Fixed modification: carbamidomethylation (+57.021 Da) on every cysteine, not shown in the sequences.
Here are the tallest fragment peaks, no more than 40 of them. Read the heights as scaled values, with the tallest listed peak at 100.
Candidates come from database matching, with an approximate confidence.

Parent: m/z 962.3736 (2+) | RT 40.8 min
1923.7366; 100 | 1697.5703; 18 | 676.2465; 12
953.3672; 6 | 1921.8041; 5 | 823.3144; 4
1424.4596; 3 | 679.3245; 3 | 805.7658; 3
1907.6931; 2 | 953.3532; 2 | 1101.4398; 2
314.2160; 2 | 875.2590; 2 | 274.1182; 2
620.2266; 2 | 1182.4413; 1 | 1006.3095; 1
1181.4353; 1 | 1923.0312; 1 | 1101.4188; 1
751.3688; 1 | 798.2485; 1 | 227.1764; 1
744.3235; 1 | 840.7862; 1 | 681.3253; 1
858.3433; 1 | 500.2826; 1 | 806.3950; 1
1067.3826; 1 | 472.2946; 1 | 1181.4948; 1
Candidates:
1) LISWY[Phospho]DNEFGY[Phospho]SNR (highly likely)
Mods: phosphorylation on Y5 and phosphorylation on Y11 | Theoretical neutral mass: 1922.7278 Da | Precursor mass error: +2.5 ppm | Cleavages seen: 7 of 13 | From protein: Glyceraldehyde-3-phosphate dehydrogenase (GAPDH, P04406) | Location: 310-323 | Neutral mass: 1922.733 Da | Residues the ladder does not order: N7-E8, G10-R14
Labelled peaks: 227.1764 b2, 472.2946 a4, 500.2826 b4, 676.2465 y5, 805.7658 y11++, 823.3144 y6, 840.7862 y12-NH3++, 858.3433 b6, 953.3672 precursor-H2O++, 1101.4188 b8, 1181.4353 y9, 1182.4413 y9 isotope, 1424.4596 y10, 1697.5703 y12, 1923.7366 precursor

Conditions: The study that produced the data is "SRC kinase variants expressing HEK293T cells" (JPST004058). The sample was sourced from Homo sapiens. Proteins were subjected to digestion with trypsin.